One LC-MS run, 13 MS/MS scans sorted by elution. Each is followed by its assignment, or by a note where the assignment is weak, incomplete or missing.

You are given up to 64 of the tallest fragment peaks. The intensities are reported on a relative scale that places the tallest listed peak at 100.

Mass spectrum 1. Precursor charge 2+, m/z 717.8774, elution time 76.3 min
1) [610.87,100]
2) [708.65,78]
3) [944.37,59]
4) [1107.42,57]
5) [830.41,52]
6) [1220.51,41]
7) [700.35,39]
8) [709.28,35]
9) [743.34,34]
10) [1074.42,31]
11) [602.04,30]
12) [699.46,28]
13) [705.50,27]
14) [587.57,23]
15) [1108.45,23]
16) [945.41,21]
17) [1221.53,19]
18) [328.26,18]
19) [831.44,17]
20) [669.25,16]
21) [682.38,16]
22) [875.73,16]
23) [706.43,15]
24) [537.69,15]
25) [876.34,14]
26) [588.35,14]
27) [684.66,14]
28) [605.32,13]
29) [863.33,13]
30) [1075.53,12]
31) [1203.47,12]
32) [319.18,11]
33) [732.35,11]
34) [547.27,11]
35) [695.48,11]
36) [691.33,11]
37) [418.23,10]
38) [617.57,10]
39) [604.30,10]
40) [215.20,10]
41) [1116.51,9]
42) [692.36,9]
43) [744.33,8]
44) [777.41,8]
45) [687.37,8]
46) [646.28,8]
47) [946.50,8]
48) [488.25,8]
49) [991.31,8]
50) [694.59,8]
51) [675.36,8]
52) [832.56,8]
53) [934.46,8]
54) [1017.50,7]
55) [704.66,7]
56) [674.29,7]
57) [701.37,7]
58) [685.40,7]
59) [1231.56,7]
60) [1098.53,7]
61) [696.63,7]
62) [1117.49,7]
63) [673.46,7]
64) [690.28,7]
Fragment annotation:
319.18	y3 +DGK
418.23	y4 +V
547.27	y5 +E
646.28	y6 +V
743.34	y7 +P
830.41	y8 +S
944.37	y9 +N
1107.42	y10 +Y
1220.51	y11 +L
610.87	y11(2+)
215.20	b2 +TI
328.26	b3 +L
605.32	b5 +YN
1017.50	b9
1116.51	b10 +V
1231.56	b11 +D
674.29	b6-H2O
675.36	b6-NH3
1098.53	b10-H2O
1203.47	y11-NH3 or a11
708.65	prec-H2O(2+)
744.33	y7 isotope
831.44	y8 isotope
945.41	y9 isotope
1108.45	y10 isotope
1117.49	b10 isotope
1221.53	y11 isotope
Possible sequences: {"TILYNSPVEVDGK": "very strong, 99%"}
Precursor error: +0.0 ppm
Explained intensity: 56%
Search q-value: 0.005
Precursor neutral mass: 1433.740 Da
Termini: one end was not made by the enzyme
Order not fixed by the main ion series: T1-I2, G12-K13

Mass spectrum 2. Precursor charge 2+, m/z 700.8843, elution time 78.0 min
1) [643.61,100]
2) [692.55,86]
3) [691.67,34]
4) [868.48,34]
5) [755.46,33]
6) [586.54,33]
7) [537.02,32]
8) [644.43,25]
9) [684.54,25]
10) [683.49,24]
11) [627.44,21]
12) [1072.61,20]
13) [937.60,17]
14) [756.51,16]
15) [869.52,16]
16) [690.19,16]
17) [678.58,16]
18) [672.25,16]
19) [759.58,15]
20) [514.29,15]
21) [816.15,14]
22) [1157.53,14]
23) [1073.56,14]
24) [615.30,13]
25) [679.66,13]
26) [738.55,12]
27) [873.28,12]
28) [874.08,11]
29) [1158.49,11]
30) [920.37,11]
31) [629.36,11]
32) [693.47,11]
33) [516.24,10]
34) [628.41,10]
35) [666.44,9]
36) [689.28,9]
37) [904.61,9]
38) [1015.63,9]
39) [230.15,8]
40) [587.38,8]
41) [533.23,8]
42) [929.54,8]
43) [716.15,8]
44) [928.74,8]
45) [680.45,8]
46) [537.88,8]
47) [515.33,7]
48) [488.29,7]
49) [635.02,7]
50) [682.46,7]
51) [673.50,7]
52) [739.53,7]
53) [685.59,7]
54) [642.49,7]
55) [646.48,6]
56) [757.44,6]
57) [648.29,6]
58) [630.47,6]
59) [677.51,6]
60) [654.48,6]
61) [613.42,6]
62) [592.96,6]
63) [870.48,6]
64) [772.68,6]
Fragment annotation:
514.29	y4
627.44	y5 +L
755.46	y6 +Q
868.48	y7 +I
1015.63	y8 +F
1072.61	y9 +G
537.02	y9(2+)
586.54	y10(2+) +V
643.61	y11(2+) +N
230.15	b2 +N[+0.9840]N
533.23	b5 +VGF
646.48	b6 +I
1157.53	b10
516.24	b5-NH3
629.36	b6-NH3
691.67	prec-H2O(2+)
628.41	y5 isotope
756.51	y6 isotope
869.52	y7 isotope
1073.56	y9 isotope
1158.49	b10 isotope
Possible sequences: {"N[+0.9840]NVGFIQLNRPK": "moderate, 65%", "NN[+0.9840]VGFIQLNRPK": "very weak, 35%"}
The site of the modification is ambiguous.
Protein match: Enoyl-CoA hydratase, mitochondrial (A0A8W8ICD2)
Precursor neutral mass: 1399.754 Da

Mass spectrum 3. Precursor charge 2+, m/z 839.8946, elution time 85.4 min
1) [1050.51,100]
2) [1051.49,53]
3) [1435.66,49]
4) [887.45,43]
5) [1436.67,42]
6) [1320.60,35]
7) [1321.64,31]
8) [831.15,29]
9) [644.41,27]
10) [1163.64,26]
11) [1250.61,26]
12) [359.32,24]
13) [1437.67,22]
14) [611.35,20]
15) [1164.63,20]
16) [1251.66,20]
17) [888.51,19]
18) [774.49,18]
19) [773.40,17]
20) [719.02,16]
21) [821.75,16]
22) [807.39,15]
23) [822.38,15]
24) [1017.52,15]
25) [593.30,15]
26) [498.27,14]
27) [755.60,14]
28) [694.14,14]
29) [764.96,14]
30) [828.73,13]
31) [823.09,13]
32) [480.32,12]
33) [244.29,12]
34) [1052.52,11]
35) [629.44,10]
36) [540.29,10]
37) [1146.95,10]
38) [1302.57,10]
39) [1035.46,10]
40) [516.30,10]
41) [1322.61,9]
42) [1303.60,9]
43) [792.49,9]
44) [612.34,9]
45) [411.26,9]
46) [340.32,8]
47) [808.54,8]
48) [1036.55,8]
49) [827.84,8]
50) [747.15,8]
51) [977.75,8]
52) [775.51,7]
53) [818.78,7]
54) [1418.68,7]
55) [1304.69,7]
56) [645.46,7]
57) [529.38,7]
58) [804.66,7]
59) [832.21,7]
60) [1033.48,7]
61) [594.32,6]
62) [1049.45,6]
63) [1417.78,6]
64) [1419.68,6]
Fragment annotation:
244.29	y2 +PK
359.32	y3 +D
529.38	y5 +GI
644.41	y6 +N[+0.9840]
773.40	y7 +E
887.45	y8 +N
1050.51	y9 +Y
1163.64	y10 +I
1250.61	y11 +S
1321.64	y12 +A
1436.67	y13 +D
719.02	y13(2+)
516.30	b5
629.44	b6 +I
792.49	b7 +Y
1035.46	b9 +NE
1320.60	b12 +N[+0.9840]GI
1435.66	b13 +D
1033.48	y9-NH3
340.32	b3-H2O
411.26	b4-H2O
498.27	b5-H2O
611.35	b6-H2O
774.49	b7-H2O
1017.52	b9-H2O
1302.57	b12-H2O
1417.78	b13-H2O
831.15	prec-H2O(2+)
612.34	b6-H2O isotope
645.46	y6 isotope
888.51	y8 isotope
1036.55	b9 isotope
1051.49	y9 isotope
1164.63	y10 isotope
1251.66	y11 isotope
1322.61	y12 isotope
1437.67	y13 isotope
Possible sequences: {"EIDASIYNEN[+0.9840]GIDPK": "very strong, 99%"}
Precursor error: +0.8 ppm
Explained intensity: 75%
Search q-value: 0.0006
Precursor neutral mass: 1677.775 Da
Order not fixed by the main ion series: E1-I2, G11-I12, P14-K15

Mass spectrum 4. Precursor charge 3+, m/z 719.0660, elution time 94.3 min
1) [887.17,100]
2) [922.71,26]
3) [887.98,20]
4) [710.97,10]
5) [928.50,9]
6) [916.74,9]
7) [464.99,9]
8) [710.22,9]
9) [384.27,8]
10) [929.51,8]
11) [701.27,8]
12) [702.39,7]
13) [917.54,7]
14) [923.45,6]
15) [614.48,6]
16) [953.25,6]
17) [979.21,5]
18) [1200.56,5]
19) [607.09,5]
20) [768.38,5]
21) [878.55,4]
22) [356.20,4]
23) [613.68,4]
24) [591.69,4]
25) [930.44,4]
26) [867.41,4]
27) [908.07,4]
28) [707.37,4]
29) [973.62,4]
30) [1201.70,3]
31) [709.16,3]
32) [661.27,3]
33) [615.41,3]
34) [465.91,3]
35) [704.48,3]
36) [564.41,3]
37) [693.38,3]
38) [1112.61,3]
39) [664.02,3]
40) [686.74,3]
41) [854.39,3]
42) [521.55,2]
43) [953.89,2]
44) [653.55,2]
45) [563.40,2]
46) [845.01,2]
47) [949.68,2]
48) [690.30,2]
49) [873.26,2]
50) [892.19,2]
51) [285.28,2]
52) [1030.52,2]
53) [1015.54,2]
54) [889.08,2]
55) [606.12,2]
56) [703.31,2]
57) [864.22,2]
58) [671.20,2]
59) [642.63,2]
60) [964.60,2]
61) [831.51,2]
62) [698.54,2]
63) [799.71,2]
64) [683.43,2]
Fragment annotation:
831.51	y7
928.50	y8 +P
464.99	y8(2+)
664.02	y12(2+)
563.40	b10(2+)
710.97	b13(2+) +TPP
Possible sequences: {"VLKEDENVVVTPPPTFTLR at M+1": "weak, 50%"}
Precursor neutral mass: 2154.176 Da (M+1 peak)

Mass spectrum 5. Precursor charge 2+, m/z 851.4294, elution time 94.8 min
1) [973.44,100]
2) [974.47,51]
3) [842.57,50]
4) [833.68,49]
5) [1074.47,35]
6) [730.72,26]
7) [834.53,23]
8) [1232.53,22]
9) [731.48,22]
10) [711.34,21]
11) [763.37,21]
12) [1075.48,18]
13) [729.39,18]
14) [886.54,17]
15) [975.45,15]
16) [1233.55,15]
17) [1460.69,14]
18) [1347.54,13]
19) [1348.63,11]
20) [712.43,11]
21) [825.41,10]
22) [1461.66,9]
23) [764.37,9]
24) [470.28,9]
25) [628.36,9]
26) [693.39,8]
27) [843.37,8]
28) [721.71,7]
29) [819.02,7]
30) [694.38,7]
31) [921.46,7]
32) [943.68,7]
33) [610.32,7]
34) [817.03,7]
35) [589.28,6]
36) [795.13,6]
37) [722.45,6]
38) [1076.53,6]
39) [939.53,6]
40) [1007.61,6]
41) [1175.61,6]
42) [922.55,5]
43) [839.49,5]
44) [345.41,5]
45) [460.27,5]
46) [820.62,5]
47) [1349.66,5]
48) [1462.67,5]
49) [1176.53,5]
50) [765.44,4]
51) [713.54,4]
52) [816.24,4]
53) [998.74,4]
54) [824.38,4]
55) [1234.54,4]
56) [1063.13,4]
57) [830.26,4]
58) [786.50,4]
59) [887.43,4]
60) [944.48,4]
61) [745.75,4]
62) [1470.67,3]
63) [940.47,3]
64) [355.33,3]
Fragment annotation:
460.27	y4
589.28	y5 +E
763.37	y6 +C[+71.0371]
973.44	y8 +PI
1074.47	y9 +T
1175.61	y10 +T
1232.53	y11 +G
1347.54	y12 +D
1460.69	y13 +L
730.72	y13(2+)
795.13	y14(2+) +Q
355.33	b3 +LQL
470.28	b4 +D
628.36	b6 +GT
729.39	b7 +T
939.53	b9 +PI
1470.67	b13
610.32	b6-H2O
711.34	b7-H2O
921.46	b9-H2O
842.57	prec-H2O(2+)
712.43	b7-H2O isotope
764.37	y6 isotope
940.47	b9 isotope
974.47	y8 isotope
1075.48	y9 isotope
1176.53	y10 isotope
1233.55	y11 isotope
1348.63	y12 isotope
1461.66	y13 isotope
Possible sequences: {"LQLDGTTPIC[+71.0371]EDIGR": "strong, 90%"}
Precursor error: +2.3 ppm
Explained intensity: 65%
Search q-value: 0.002
Precursor neutral mass: 1700.844 Da
Order not fixed by the main ion series: P8-I9, D12-I13, G14-R15

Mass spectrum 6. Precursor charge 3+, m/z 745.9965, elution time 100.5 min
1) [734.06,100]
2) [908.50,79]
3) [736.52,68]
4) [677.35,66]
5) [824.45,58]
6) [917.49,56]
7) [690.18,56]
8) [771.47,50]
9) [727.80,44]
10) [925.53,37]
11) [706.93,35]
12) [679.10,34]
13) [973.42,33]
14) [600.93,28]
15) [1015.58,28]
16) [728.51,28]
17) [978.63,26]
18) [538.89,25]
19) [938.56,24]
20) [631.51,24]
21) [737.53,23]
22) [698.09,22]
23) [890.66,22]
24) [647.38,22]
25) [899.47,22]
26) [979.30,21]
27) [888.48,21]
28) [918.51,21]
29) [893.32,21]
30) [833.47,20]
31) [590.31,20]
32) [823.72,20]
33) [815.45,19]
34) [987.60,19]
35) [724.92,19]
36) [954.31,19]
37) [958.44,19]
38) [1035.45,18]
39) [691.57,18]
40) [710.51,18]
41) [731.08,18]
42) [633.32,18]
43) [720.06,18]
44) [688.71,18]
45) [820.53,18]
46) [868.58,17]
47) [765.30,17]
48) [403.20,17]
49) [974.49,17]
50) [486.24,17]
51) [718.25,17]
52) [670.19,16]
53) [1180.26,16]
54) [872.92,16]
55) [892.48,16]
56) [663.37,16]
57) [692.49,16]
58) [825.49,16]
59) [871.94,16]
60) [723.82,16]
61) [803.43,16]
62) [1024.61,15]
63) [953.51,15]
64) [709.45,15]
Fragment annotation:
590.31	y5
677.35	y6 +S
925.53	y8 +TF
917.49	y16(2+)
1024.61	y18(2+) +DV
403.20	b4
718.25	b7 +GEE
833.47	b8 +D
706.93	b13(2+)
938.56	b17(2+)
771.47	b14-H2O(2+)
824.45	y7 or y14(2+)
908.50	y8-NH3 or y16-H2O(2+)
Possible sequences: {"STDVGEEDYDSLTFSQTVDK": "strong, 90%"}
Precursor error: -1.2 ppm
Explained intensity: 29%
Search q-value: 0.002
Protein match: glutamate dehydrogenase [NAD(P)(+)] (CGI_10017227, K1QRQ2)
Precursor neutral mass: 2234.968 Da
Termini: one end was not made by the enzyme
Order not fixed by the main ion series: S1-T2, D3-V4, G5-E7, Y9-L12, Q16-T17, V18-K20

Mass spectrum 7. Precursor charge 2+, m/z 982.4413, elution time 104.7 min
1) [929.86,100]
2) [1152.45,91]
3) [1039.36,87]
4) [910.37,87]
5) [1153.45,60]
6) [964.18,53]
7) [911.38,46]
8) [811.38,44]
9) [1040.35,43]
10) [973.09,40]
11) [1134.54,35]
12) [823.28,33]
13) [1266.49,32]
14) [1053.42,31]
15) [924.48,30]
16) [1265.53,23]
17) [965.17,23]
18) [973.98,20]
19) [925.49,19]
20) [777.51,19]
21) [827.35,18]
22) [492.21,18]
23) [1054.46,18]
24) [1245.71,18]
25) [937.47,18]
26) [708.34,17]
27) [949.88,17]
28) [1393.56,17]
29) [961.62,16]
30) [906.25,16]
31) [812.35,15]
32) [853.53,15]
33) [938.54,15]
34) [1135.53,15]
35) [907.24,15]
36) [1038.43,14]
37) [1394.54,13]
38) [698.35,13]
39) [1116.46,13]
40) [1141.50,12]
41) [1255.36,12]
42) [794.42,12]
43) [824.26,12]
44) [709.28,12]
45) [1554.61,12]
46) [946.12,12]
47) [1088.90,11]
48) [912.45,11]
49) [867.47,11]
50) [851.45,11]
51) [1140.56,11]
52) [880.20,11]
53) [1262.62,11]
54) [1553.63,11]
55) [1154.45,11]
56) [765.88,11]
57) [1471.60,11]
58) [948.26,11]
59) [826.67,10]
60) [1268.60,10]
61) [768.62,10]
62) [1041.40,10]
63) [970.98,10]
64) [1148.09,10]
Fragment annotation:
492.21	y4
708.34	y6 +SE
823.28	y7 +D
910.37	y8 +S
1039.36	y9 +E
1152.45	y10 +I
1265.53	y11 +I
1393.56	y12 +Q
1553.63	y13 +C[+57.0215]
777.51	y13(2+)
698.35	b5
811.38	b6 +I
924.48	b7 +I
1053.42	b8 +E
1140.56	b9 +S
1471.60	b12 +DSE
973.09	prec-H2O(2+)
812.35	b6 isotope
824.26	y7 isotope
911.38	y8 isotope
925.49	b7 isotope
1040.35	y9 isotope
1054.46	b8 isotope
1153.45	y10 isotope
1394.54	y12 isotope
1554.61	y13 isotope
Possible sequences: {"YFVC[+57.0215]QIIESDSESTER at M+1": "very strong, 99%"}
Explained intensity: 55%
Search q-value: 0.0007
Protein match: Putative glycerophosphodiester phosphodiesterase 5 (CGI_10014938, K1R2E2)
Precursor neutral mass: 1962.868 Da (M+1 peak)
Order not fixed by the main ion series: Y1-V3, S11-E12, S13-R16

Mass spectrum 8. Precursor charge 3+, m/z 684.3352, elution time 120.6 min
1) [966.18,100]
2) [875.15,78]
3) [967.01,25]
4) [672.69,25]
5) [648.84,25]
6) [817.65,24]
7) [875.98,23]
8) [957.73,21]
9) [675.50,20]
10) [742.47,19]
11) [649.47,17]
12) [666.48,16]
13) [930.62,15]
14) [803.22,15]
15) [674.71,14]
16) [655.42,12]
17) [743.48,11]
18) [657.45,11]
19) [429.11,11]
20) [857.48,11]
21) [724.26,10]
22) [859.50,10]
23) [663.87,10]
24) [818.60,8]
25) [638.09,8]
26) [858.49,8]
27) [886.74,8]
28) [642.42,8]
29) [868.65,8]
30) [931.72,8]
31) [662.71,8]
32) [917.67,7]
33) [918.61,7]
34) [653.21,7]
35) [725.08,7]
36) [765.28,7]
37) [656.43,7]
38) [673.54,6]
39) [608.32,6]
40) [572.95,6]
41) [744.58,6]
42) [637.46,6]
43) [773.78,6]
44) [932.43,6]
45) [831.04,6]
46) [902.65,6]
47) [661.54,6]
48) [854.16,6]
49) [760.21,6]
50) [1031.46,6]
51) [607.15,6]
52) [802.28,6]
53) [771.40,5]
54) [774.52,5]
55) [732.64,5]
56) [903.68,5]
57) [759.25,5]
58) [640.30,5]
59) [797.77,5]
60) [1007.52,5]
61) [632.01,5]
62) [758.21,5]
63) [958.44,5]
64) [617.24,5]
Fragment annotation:
742.47	y6
857.48	y7 +D
817.65	y14(2+)
875.15	y15(2+) +D
655.42	b11(2+)
802.28	b7-H2O
803.22	b7-NH3
724.26	y12(2+) or y6-H2O
743.48	y6 isotope
Possible sequences: {"C[+71.0371]QDSVSEVFKDPLQWAK": "moderate, 75%"}
Precursor neutral mass: 2049.984 Da

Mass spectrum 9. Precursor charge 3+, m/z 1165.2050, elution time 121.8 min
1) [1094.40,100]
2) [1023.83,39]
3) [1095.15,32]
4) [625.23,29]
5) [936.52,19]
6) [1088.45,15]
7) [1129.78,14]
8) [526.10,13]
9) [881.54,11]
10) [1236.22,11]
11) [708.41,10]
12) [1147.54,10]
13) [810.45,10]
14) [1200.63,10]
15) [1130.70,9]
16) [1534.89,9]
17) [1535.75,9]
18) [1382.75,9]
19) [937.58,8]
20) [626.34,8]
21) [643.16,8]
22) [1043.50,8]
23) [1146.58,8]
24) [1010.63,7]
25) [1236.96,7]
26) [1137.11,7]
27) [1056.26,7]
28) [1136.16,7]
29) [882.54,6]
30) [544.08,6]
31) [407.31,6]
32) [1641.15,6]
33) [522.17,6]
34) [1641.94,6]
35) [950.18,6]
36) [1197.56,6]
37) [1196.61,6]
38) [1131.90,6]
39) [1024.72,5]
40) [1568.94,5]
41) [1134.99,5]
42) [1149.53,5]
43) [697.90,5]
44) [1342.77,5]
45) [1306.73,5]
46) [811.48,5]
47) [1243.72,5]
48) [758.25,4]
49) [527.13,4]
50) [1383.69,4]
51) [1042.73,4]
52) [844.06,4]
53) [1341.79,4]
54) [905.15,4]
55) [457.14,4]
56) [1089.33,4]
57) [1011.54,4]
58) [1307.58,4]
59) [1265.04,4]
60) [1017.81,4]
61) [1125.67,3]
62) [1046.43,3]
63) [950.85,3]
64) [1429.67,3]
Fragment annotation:
1197.56	y10
1265.04	y21(2+)
1534.89	y26(2+)
1023.83	y26(3+)
1641.15	y28(2+) +PD
522.17	b5
708.41	b7 +DA
1306.73	b22(2+)
407.31	b4-H2O
Possible sequences: {"LVPDPDAEKPKDWDEEMDGEWEAPLIEN[+0.9840]PK": "strong, 85%"}
Precursor error: +0.4 ppm
Explained intensity: 15%
Precursor neutral mass: 3492.593 Da
Order not fixed by the main ion series: L1-V2, P3-D4, D6-A7, E8-K9, P10-E20, W21-E22, A23-K30

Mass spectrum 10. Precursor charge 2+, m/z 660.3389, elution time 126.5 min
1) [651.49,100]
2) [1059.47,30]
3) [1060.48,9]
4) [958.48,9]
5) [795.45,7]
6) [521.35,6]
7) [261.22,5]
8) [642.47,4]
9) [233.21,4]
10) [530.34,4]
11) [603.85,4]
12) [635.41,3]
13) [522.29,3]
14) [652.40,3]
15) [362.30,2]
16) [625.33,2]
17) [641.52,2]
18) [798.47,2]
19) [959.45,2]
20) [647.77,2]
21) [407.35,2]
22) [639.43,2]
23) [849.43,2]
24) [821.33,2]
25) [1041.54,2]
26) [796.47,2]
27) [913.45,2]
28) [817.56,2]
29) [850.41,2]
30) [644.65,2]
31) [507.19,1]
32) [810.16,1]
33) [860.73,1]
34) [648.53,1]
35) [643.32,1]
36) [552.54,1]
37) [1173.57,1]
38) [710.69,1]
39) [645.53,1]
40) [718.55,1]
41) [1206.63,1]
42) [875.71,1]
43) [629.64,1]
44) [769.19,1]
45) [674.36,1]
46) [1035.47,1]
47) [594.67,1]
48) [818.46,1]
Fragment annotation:
522.29	y4
635.41	y5 +I
795.45	y6 +C[+57.0215]
958.48	y7 +Y
1059.47	y8 +T
530.34	y8(2+)
603.85	y9(2+) +F
261.22	b2 +IF
362.30	b3 +T
798.47	b6 +YC[+57.0215]I
913.45	b7 +N[+0.9840]
521.35	y8-H2O(2+)
233.21	a2
651.49	prec-H2O(2+)
796.47	y6 isotope
959.45	y7 isotope
Possible sequences: {"IFTYC[+57.0215]IN[+0.9840]FLK": "very strong, 99%"}
Precursor error: +0.1 ppm
Explained intensity: 76%
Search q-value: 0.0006
Protein match: Heat shock 70 kDa protein 12B (A0A8W8L1B7)
Precursor neutral mass: 1318.663 Da
Order not fixed by the main ion series: F8-K10

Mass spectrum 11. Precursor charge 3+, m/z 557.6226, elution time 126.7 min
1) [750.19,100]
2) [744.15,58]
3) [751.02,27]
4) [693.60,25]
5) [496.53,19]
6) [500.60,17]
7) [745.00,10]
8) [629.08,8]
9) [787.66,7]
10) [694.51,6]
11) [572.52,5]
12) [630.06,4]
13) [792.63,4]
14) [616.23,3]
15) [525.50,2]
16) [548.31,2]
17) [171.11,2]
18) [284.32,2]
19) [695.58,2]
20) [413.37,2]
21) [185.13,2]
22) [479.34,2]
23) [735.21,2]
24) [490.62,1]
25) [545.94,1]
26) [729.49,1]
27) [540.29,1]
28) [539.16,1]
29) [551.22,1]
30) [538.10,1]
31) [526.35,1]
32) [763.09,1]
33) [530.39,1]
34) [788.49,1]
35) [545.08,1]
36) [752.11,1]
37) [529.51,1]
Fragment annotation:
616.23	y5
744.15	y13(2+)
496.53	y13(3+)
787.66	y14(2+) +S
525.50	y14(3+)
Possible sequences: {"PSPMSLSELLHFGQK": "very strong, 99%"}
Precursor error: -2.3 ppm
Explained intensity: 27%
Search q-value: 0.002
Precursor neutral mass: 1669.846 Da
Order not fixed by the main ion series: P3-L10, H11-K15

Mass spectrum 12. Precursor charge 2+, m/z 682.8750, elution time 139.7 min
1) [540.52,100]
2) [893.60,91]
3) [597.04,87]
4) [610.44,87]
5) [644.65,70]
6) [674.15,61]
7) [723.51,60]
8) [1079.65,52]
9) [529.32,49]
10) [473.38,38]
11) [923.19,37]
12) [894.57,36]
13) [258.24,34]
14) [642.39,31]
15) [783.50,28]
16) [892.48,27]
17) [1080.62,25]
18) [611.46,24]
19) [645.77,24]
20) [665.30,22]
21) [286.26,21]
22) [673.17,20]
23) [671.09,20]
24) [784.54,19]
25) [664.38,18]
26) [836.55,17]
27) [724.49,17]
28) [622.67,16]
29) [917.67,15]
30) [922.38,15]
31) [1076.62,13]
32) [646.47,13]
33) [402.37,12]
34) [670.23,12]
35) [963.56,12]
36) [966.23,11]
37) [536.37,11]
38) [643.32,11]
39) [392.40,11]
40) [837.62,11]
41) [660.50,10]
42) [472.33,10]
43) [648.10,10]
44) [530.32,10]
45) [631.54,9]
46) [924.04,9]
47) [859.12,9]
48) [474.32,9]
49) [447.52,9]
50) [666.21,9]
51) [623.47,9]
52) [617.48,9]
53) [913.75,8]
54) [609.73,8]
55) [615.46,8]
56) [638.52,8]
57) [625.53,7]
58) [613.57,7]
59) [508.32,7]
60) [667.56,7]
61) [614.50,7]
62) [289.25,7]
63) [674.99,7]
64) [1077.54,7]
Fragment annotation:
289.25	y2 +NR
402.37	y3 +I
473.38	y4 +A
610.44	y5 +H
723.51	y6 +I
836.55	y7 +L
893.60	y8 +G
447.52	y8(2+)
1079.65	y9 +W
540.52	y9(2+)
597.04	y10(2+) +L
286.26	b2 +[+57.0215]-DL
472.33	b3 +W
529.32	b4 +G
642.39	b5 +L
892.48	b7 +IH
963.56	b8 +A
1076.62	b9 +I
258.24	a2
674.15	prec-H2O(2+)
474.32	y4 isotope
530.32	b4 isotope
611.46	y5 isotope
643.32	b5 isotope
724.49	y6 isotope
837.62	y7 isotope
894.57	y8 isotope
1077.54	b9 isotope
1080.62	y9 isotope
Possible sequences: {"[+57.0215]-DLWGLIHAINR": "moderate, 65%", "D[+57.0215]LWGLIHAINR": "very weak, 10%"}
The site of the modification is ambiguous.
Precursor neutral mass: 1363.735 Da

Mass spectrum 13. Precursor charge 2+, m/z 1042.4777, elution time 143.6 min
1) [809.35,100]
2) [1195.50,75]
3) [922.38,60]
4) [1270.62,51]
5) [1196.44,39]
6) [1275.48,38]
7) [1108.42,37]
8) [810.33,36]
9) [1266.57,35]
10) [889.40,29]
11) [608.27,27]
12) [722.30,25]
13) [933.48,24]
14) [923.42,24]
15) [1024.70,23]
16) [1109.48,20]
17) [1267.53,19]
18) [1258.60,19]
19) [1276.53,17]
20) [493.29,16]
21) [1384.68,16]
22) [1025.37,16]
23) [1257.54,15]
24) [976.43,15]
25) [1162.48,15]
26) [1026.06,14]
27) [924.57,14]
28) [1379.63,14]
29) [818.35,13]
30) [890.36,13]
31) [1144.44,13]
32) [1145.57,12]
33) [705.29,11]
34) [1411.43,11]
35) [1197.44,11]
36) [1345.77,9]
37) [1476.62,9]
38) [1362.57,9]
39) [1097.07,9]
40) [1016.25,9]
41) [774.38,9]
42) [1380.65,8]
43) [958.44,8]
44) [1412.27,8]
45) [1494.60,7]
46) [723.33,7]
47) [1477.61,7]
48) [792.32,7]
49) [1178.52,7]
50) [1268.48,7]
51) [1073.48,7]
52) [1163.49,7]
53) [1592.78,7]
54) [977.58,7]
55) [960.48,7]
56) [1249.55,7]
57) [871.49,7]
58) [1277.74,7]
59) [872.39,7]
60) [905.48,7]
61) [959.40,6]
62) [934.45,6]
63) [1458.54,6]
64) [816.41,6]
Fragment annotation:
493.29	y4
608.27	y5 +N[+0.9840]
722.30	y6 +N
809.35	y7 +S
922.38	y8 +L
1108.42	y9 +W
1195.50	y10 +S
1266.57	y11 +A
1379.63	y12 +L
1494.60	y13 +D
933.48	y16(2+) +QDQ
705.29	b6
818.35	b7 +L
889.40	b8 +A
976.43	b9 +S
1162.48	b10 +W
1275.48	b11 +L
1362.57	b12 +S
1476.62	b13 +N
792.32	y7-NH3
905.48	y8-NH3
1178.52	y10-NH3
1249.55	y11-NH3
871.49	b8-H2O
958.44	b9-H2O
1144.44	b10-H2O
1257.54	b11-H2O
1258.60	b11-NH3
1458.54	b13-H2O
723.33	y6 isotope
810.33	y7 isotope
890.36	b8 isotope
923.42	y8 isotope
977.58	b9 isotope
1109.48	y9 isotope
1163.49	b10 isotope
1196.44	y10 isotope
1267.53	y11 isotope
1276.53	b11 isotope
1380.65	y12 isotope
Possible sequences: {"AFQDQDLASWLSNN[+0.9840]GNFR": "strong, 95%"}
Precursor error: +0.6 ppm
Explained intensity: 75%
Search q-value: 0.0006
Precursor neutral mass: 2082.941 Da
Order not fixed by the main ion series: A1-F2, Q3-Q5, G15-R18

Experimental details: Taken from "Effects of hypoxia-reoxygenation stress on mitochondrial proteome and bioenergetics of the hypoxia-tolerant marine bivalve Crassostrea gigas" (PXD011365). The sample material stems from Magallana gigas. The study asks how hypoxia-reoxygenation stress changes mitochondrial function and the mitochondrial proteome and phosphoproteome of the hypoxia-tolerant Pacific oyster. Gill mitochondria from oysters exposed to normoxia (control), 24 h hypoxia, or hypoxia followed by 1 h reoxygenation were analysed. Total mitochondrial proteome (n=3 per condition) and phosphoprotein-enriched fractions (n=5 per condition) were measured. Conditions of this sample: material: gill mitochondria; extract: phosphoprotein-enriched mitochondrial proteins. The proteins had been digested by trypsin. Tandem mass spectra were obtained by CID. Fragments were measured at unit resolution, so match them within 0.5 m/z.